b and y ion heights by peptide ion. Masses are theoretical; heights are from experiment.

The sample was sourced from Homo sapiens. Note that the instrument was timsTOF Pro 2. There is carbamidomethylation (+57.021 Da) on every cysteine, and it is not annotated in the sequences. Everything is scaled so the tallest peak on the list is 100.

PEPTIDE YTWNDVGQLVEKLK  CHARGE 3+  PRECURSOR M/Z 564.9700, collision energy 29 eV
(260.197 5) (y2);
(265.118 59) (b2);
(388.292 51) (y3);
(457.787 74) (y8^2);
(507.321 53) (y9^2);
(517.334 45) (y4);
(564.835 39) (y10^2);
(565.241 61) (b4);
(616.403 100) (y5);
(621.856 61) (y11^2);
(680.267 29) (b5);
(714.896 99) (y12^2);
(729.487 69) (y6);
(765.420 42) (y13^2);
(779.336 62) (b6);
(914.567 69) (y8);
(964.416 55) (b8);
(1013.635 86) (y9);
(1128.662 42) (y10);
(1242.705 34) (y11)

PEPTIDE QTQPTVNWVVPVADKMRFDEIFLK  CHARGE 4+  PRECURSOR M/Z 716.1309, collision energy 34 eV
(260.197 30) (y2);
(407.265 34) (y3);
(534.298 48) (y8^2);
(649.392 4) (y5);
(655.341 29) (b6);
(756.898 52) (y12^2);
(769.384 100) (b7);
(806.432 29) (y13^2);
(832.444 41) (b15^2);
(854.958 56) (y14^2);
(904.492 71) (y15^2);
(954.027 29) (y16^2);
(955.463 42) (b8);
(1047.066 44) (y17^2);
(1049.549 36) (b18^2);
(1054.532 33) (b9);
(1067.588 17) (y8);
(1104.088 9) (y18^2);
(1153.622 15) (y19^2);
(1326.724 28) (y10)

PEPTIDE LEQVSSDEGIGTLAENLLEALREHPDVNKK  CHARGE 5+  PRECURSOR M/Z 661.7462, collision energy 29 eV
(350.703 100) (y6^2);
(371.193 64) (b3);
(470.261 37) (b4);
(557.293 51) (b5);
(603.346 52) (y5);
(700.399 45) (y6);
(759.352 58) (b7);
(774.928 55) (y13^2);
(831.470 60) (y14^2);
(837.458 48) (y7);
(888.395 57) (b8);
(888.492 75) (y15^2);
(945.416 85) (b9);
(953.013 46) (y16^2);
(988.532 49) (y17^2);
(1045.074 45) (y18^2);
(1058.500 19) (b10);
(1115.521 33) (b11);
(1122.601 5) (y9);
(1124.108 43) (y20^2);
(1216.569 44) (b12)

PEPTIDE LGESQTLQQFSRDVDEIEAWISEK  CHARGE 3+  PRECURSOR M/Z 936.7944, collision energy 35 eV
(276.155 21) (y2);
(300.155 33) (b3);
(363.187 79) (y3);
(387.187 22) (b4);
(476.271 30) (y4);
(515.246 32) (b5);
(616.294 25) (b6);
(662.351 31) (y5);
(688.352 36) (b12^2);
(729.378 32) (b7);
(733.388 63) (y6);
(745.865 23) (b13^2);
(795.394 100) (y13^2);
(795.400 57) (b14^2);
(838.910 45) (y14^2);
(852.913 27) (b15^2);
(857.436 24) (b8);
(862.430 55) (y7);
(912.444 25) (y15^2);
(917.434 20) (b16^2);
(973.976 35) (b17^2);
(975.515 40) (y8);
(976.473 15) (y16^2);
(985.495 29) (b9);
(1038.498 35) (b18^2);
(1040.503 40) (y17^2);
(1074.016 29) (b19^2);
(1097.045 22) (y18^2);
(1104.557 18) (y9);
(1132.563 11) (b10);
(1147.569 31) (y19^2);
(1167.056 16) (b20^2);
(1211.598 17) (y20^2);
(1219.584 34) (y10);
(1219.595 12) (b11);
(1223.598 31) (b21^2);
(1255.114 3) (y21^2);
(1318.652 18) (y11);
(1319.635 22) (y22^2);
(1331.635 13) (b23^2);
(1348.146 26) (y23^2)

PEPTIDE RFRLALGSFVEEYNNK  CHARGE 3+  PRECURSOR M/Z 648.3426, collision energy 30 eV
(261.156 60) (y2);
(375.199 61) (y3);
(524.806 100) (b9^2);
(538.262 52) (y4);
(574.340 61) (b10^2);
(650.314 18) (y11^2);
(703.383 39) (b12^2);
(784.915 71) (b13^2);
(895.416 45) (y7);
(898.958 87) (b15^2);
(1042.484 40) (y8);
(1186.537 42) (y10)

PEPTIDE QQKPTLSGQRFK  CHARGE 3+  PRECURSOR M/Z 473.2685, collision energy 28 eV
(294.181 16) (y2);
(361.701 26) (y6^2);
(392.222 20) (b7^2);
(418.243 23) (y7^2);
(450.282 14) (y3);
(517.293 58) (y9^2);
(578.341 10) (y4);
(581.341 22) (y10^2);
(583.320 25) (b5);
(635.362 44) (y5);
(636.346 15) (b11^2);
(645.370 24) (y11^2);
(722.394 100) (y6);
(835.478 15) (y7);
(936.526 8) (y8);
(1033.579 7) (y9)

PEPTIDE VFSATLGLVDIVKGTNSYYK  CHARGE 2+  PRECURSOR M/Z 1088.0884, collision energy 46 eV
(506.261 54) (b5);
(560.271 35) (y4);
(619.345 26) (b6);
(674.314 86) (y5);
(676.366 35) (b7);
(832.384 53) (y7);
(888.519 44) (b9);
(1059.547 100) (y9);
(1172.631 82) (y10)

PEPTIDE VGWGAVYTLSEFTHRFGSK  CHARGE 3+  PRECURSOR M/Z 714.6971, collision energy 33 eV
(219.621 5) (y4^2);
(343.176 56) (b3);
(400.198 53) (b4);
(471.235 40) (b5);
(570.303 43) (b6);
(654.838 54) (y11^2);
(705.362 100) (y12^2);
(731.395 31) (y6);
(733.367 25) (b7);
(786.894 83) (y13^2);
(832.442 49) (y7);
(836.428 54) (y14^2);
(871.947 75) (y15^2);
(900.457 76) (y16^2);
(993.497 70) (y17^2);
(998.489 41) (b18^2);
(1022.008 17) (y18^2);
(1108.553 20) (y9);
(1195.585 12) (y10);
(1310.642 35) (b12);
(1411.689 52) (b13)

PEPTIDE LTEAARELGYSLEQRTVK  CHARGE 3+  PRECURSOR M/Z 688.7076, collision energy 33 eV
(215.139 37) (b2);
(246.181 48) (y2);
(380.719 41) (y6^2);
(415.219 31) (b4);
(437.261 71) (y7^2);
(471.256 38) (b9^2);
(480.777 94) (y8^2);
(503.330 19) (y4);
(596.304 40) (b11^2);
(631.389 39) (y5);
(647.362 57) (y11^2);
(760.431 39) (y6);
(771.400 24) (b7);
(789.934 56) (y13^2);
(825.452 37) (y14^2);
(860.971 34) (y15^2);
(873.515 31) (y7);
(884.484 30) (b8);
(925.492 100) (y16^2);
(941.505 22) (b9);
(959.505 38) (b17^2);
(960.547 39) (y8);
(976.016 93) (y17^2);
(1104.568 32) (b10);
(1180.632 17) (y10);
(1191.600 31) (b11)

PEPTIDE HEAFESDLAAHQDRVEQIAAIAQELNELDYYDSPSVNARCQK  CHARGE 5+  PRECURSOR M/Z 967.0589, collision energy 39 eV
(435.202 56) (y3);
(500.722 58) (b9^2);
(573.788 70) (y10^2);
(604.770 80) (b11^2);
(712.833 100) (y12^2);
(776.383 37) (y6);
(794.365 56) (y13^2);
(816.316 71) (b7);
(908.420 51) (y15^2);
(962.484 29) (y8);
(972.941 16) (y16^2);
(1029.963 39) (y17^2);
(1038.990 80) (b18^2);
(1059.536 27) (y9);
(1071.474 33) (b10);
(1074.509 35) (b19^2);
(1086.505 44) (y18^2);
(1110.027 58) (b20^2);
(1146.568 40) (y10);
(1151.026 84) (y19^2);
(1166.569 46) (b21^2);
(1202.088 59) (b22^2);
(1208.533 6) (b11);
(1215.056 52) (y20^2);
(1250.574 74) (y21^2);
(1261.595 39) (y11);
(1307.116 6) (y22^2);
(1330.639 56) (b24^2);
(1387.181 43) (b25^2)

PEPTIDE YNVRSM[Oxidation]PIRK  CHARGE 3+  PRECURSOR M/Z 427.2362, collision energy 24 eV
(384.179 39) (b6^2);
(501.797 100) (y8^2);
(513.351 71) (y4);
(558.819 76) (y9^2);
(620.315 34) (b5);
(747.418 16) (y6)

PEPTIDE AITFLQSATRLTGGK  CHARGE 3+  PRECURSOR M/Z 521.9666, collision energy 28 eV
(286.176 35) (b3);
(362.203 26) (y4);
(402.240 43) (y8^2);
(433.245 60) (b4);
(445.756 50) (y9^2);
(475.287 60) (y5);
(509.786 100) (y10^2);
(546.329 42) (b5);
(566.328 90) (y11^2);
(639.862 61) (y12^2);
(680.883 47) (b13^2);
(690.386 96) (y13^2);
(732.436 26) (y7);
(803.473 30) (y8);
(890.505 32) (y9);
(1018.564 37) (y10);
(1131.648 27) (y11)